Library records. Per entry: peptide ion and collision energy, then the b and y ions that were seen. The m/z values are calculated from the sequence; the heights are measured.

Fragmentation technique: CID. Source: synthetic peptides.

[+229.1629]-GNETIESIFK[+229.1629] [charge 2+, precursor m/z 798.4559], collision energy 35
[287.192, 5] = b1
[376.276, 46] = y1
[401.235, 19] = b2
[523.344, 85] = y2
[530.277, 58] = b3
[631.325, 51] = b4
[636.428, 26] = y3
[655.364, 1] = y9^2
[723.460, 100] = y4
[744.409, 53] = b5
[852.503, 68] = y5
[873.452, 84] = b6
[960.484, 45] = b7
[965.587, 36] = y6
[1066.635, 69] = y7
[1073.568, 38] = b8
[1195.677, 10] = y8
[1220.636, 33] = b9
[1309.720, 7] = y9

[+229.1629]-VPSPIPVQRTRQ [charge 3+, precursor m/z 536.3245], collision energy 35
[329.239, 15] = b1
[404.225, 2] = y3
[442.757, 7] = y7^2
[499.299, 1] = y8^2
[513.323, 15] = b3
[547.825, 3] = y9^2
[591.341, 2] = y10^2
[602.374, 2] = b9^2
[639.867, 100] = y11^2
[723.460, 12] = b5
[730.949, 1] = b11^2
[884.506, 3] = y7

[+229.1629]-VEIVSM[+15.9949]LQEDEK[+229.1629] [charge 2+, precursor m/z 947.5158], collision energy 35
[329.239, 17] = b1
[376.276, 33] = y1
[458.281, 67] = b2
[505.318, 100] = y2
[571.365, 67] = b3
[620.345, 33] = y3
[670.434, 67] = b4
[749.388, 17] = y4
[757.466, 33] = b5
[877.446, 33] = y5
[990.531, 33] = y6
[1017.585, 17] = b7
[1224.598, 50] = y8
[1323.666, 33] = y9
[1389.713, 50] = b10

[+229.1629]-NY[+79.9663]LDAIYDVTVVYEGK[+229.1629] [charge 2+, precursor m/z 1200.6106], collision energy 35
[344.213, 1] = b1
[376.276, 17] = y1
[433.297, 20] = y2
[562.340, 11] = y3
[587.243, 10] = b2
[619.845, 3] = y9^2
[700.327, 13] = b3
[701.377, 4] = y10^2
[725.403, 56] = y4
[757.919, 4] = y11^2
[793.437, 4] = y12^2
[815.354, 100] = b4
[824.472, 62] = y5
[850.951, 4] = y13^2
[886.391, 25] = b5
[907.493, 3] = y14^2
[923.540, 29] = y6
[999.475, 61] = b6
[1024.588, 62] = y7
[1029.008, 5] = y15^2
[1123.656, 77] = y8
[1162.538, 40] = b7
[1238.683, 32] = y9
[1277.565, 76] = b8
[1376.634, 37] = b9
[1401.746, 67] = y10
[1477.681, 5] = b10
[1514.830, 19] = y11
[1576.750, 11] = b11
[1585.867, 58] = y12
[1675.818, 29] = b12
[1700.894, 10] = y13
[1813.979, 5] = y14
[1838.881, 6] = b13
[1967.924, 6] = b14

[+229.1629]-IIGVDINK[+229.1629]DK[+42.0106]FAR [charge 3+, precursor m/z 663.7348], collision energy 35
[343.254, 19] = b1
[393.224, 2] = y3
[456.338, 12] = b2
[513.360, 6] = b3
[518.311, 3] = y6^2
[563.330, 62] = y4
[575.333, 3] = y7^2
[612.428, 8] = b4
[631.875, 100] = y8^2
[656.424, 4] = b8^2
[678.357, 5] = y5
[689.388, 6] = y9^2
[713.937, 59] = b9^2
[727.455, 67] = b5
[738.922, 4] = y10^2
[767.433, 27] = y11^2
[798.990, 19] = b10^2
[823.975, 59] = y12^2
[840.539, 4] = b6
[872.524, 19] = b11^2
[908.043, 19] = b12^2
[954.582, 2] = b7
[1149.658, 1] = y7
[1377.769, 2] = y9

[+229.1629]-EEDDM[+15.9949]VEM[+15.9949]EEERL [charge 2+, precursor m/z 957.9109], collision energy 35
[417.246, 17] = y3
[603.282, 67] = b3
[718.309, 100] = b4
[892.364, 17] = b12^2
[1093.456, 17] = b7
[1197.513, 33] = y9
[1312.540, 33] = y10